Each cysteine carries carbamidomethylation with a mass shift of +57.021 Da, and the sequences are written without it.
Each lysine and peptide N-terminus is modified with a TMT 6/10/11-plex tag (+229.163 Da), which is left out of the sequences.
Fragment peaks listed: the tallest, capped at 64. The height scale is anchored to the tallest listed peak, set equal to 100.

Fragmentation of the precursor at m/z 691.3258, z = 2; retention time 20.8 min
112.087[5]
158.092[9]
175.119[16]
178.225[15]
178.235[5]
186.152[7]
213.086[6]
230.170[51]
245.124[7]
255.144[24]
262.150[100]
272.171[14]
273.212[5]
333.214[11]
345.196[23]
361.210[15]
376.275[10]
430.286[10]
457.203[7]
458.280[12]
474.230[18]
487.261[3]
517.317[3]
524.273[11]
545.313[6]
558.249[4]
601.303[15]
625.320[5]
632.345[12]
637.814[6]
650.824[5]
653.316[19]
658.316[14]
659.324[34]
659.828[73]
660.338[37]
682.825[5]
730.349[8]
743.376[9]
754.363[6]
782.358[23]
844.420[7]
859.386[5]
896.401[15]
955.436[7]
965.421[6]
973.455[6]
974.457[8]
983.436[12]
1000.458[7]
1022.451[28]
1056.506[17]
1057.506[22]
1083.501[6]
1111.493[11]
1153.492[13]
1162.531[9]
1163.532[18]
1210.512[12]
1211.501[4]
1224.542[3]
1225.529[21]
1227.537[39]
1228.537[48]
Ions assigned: 175.12 y1 | 262.15 y2 | 474.23 y4 | 345.20 b1 | 458.28 b2 | 545.31 b3 | 660.34 b4 | 158.09 y1-NH3 | 245.12 y2-NH3 | 457.20 y4-NH3 | 558.25 y5-NH3 | 658.32 y6-CH4SO | 973.46 y9-CH4SO | 743.38 b5-CH4SO | 844.42 b6-CH4SO | 1056.51 b8-CH4SO | 430.29 a2 | 517.32 a3 | 632.35 a4 | 659.32 parent-CH4SO²⁺ | 112.09 imm(R-NH3) | 230.17 tag ion
Proposed peptide: DISDM[Oxidation]TPDSR [near certain]
PTMs: oxidation on M5
Molecular formula: C52[13C]4H93N14[15N]O23S
Calculated monoisotopic mass: 1380.6394 Da
Mass error: -1.7 ppm
Backbone bonds with an ion: 7 of 9
Measured neutral mass: 1380.637 Da

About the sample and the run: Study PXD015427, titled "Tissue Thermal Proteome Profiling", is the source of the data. Species sampled: Rattus norvegicus. Enzyme used for proteolysis: trypsin. Instrument: Q Exactive, HCD.